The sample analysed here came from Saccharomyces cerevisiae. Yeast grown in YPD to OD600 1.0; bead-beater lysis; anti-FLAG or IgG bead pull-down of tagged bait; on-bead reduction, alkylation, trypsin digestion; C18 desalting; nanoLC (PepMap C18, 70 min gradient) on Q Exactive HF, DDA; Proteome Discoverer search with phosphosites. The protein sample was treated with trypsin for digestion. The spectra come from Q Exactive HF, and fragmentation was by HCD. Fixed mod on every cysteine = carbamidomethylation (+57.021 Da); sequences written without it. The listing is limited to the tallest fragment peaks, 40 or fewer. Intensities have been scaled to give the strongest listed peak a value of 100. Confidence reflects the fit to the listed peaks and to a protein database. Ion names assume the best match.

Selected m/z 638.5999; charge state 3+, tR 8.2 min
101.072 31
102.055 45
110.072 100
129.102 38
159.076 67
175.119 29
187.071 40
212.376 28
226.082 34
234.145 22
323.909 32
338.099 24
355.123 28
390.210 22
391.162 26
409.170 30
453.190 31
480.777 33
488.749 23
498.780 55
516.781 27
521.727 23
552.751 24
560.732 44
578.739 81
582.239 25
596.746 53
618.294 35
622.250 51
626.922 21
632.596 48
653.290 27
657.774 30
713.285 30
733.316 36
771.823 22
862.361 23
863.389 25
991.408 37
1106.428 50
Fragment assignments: 101.072 [a1] | 102.055 [imm. E] | 110.072 [imm. H] | 175.119 [y1] | 226.082 [b2-NH3] | 355.123 [b3-NH3] | 390.210 [y3] | 453.190 [b8-H2O(2+)] | 582.239 [b10-H2O(2+)] | 618.294 [y5] | 622.250 [y10(2+)] | 632.596 [prec-H2O(3+)] | 653.290 [b6-H2O] | 657.774 [y11(2+)] | 713.285 [y12-H2O(2+)] | 733.316 [y6] | 771.823 [y13(2+)] | 862.361 [y7] | 991.408 [y8] | 1106.428 [y9]
Call: QNEVEAHDEEDNNSQR
Probability correct: 99%
Modified residues: none; Chemical formula: C73H112N26O35; Theoretical neutral mass: 1912.7783 Da; Intensity explained: 51%; Cleavages seen: 10 of 15; Protein's organism: Saccharomyces cerevisiae; Observed mass: 1912.778 Da; Residues the ladder does not order: Q1-E3, V4-E5, S14-Q15